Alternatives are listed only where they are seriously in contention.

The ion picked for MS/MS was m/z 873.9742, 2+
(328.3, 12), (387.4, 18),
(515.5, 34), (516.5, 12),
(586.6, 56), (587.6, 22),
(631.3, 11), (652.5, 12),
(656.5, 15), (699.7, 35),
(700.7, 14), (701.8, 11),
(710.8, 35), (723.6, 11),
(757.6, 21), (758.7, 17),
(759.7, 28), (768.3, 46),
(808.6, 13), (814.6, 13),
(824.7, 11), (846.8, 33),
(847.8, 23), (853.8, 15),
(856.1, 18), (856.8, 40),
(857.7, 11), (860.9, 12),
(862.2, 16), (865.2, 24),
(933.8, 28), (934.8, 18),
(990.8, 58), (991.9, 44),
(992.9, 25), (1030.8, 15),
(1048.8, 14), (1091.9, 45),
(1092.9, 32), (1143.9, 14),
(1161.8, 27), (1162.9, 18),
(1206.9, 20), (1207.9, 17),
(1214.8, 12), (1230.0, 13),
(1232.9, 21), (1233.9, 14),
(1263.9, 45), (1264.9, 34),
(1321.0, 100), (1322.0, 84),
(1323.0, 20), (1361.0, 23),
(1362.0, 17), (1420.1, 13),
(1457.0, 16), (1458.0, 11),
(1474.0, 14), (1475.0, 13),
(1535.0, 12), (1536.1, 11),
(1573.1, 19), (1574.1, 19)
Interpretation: LVDVGGDTGSFLAQIVR, probability 0.99
Chemical formula: C77H127N21O25
Theoretical neutral mass: 1745.9312 Da
Mass error: +1.5 ppm
Share of listed intensity explained: 81%
Bonds covered: 15 of 16
Neutral mass: 1745.934 Da
Order not shown by the fragments: L1-V2
Peak assignments: 387.4: y3+; 515.5: y4+; 586.6: y5+; 699.7: y6+; 846.8: y7+; 933.8: y8+; 990.8: y9+; 1091.9: y10+; 1206.9: y11+; 1263.9: y12+; 1321.0: y13+; 1420.1: y14+; 710.8: y14++; 1535.0: y15+; 768.3: y15++; 656.5: b7+; 757.6: b8+; 814.6: b9+; 1048.8: b11+; 1161.8: b12+; 1232.9: b13+; 1361.0: b14+; 1474.0: b15+; 1573.1: b16+; 1030.8: b11-H2O+; 1143.9: b12-H2O+; 1214.8: b13-H2O+; 1457.0: b15-NH3+; 865.2: precursor-H2O++; 516.5: y4+ isotope; 587.6: y5+ isotope; 700.7: y6+ isotope; 847.8: y7+ isotope; 934.8: y8+ isotope; 991.9: y9+ isotope; 1092.9: y10+ isotope; 1162.9: b12+ isotope; 1207.9: y11+ isotope; 1233.9: b13+ isotope; 1264.9: y12+ isotope; 1322.0: y13+ isotope; 1362.0: b14+ isotope; 1458.0: b15-NH3+ isotope; 1475.0: b15+ isotope; 1536.1: y15+ isotope; 1574.1: b16+ isotope

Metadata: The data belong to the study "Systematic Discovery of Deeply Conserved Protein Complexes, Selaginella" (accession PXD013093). Organism of origin: Selaginella moellendorffii. Sample conditions: run type: fraction series; material: green tissue; extract: native protein extract, size exclusion chromatography; fraction: SEC fraction 20. Proteolytic enzyme: trypsin. Instrument: Orbitrap Fusion Lumos. MS2 resolution: low (0.5 m/z tolerance).